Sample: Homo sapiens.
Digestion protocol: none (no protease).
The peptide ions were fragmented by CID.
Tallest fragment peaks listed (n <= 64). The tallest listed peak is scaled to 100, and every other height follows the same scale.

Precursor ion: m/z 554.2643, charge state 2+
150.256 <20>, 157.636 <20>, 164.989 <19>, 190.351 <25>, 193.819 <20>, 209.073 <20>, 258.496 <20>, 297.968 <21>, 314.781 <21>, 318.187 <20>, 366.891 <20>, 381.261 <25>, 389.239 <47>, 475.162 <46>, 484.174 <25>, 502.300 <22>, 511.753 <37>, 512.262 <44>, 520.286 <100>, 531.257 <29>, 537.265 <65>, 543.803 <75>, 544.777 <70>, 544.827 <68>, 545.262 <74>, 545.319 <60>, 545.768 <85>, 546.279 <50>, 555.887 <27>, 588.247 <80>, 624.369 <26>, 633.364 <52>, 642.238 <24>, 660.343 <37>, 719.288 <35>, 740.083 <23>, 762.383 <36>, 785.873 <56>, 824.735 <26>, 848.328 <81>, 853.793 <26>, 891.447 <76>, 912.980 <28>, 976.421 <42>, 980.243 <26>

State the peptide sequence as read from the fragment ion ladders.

Charge 2+ and m/z 554.2643 put the neutral mass of the precursor at 1106.514 Da.

From the C-terminus, the y series, with water plus one proton (19.018) as its origin:
y? 389.239: +370.221 = a stretch of undetermined residues
y? 520.286: +131.047 = M
y? 633.364: +113.078 = L/I
y? 891.447: +258.083 = perhaps E + E
From the final y ion to the full peptide (MH+): 216.07 = possibly C + L/I, or D + T, or E + S

From the N-terminus, the b series, with one proton (1.007) as its origin:
b? 475.162: +474.155 = a stretch of undetermined residues
b? 588.247: +113.085 = L/I
b? 719.288: +131.041 = M
b? 848.328: +129.040 = E
b? 976.421: +128.093 = K
Step from the last b ion to MH+ less water: 113.09 = L/I

Partial sequence: [gap 216.07][gap 258.083]LMEKL. L = Leu or Ile.

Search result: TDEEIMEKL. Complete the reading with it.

TD weighs 216.075, for the gap of 216.07.
EE weighs 258.085, for the gap of 258.083.
The peptide's calculated mass is 1106.517 Da.

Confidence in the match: strong
What each peak is: 389.24: y3, 475.16: b4, 520.29: y4, 545.26: prec-18(2+), 545.77: prec-18(2+)+i, 588.25: b5, 633.36: y5, 719.29: b6, 848.33: b7, 891.45: y7, 976.42: b8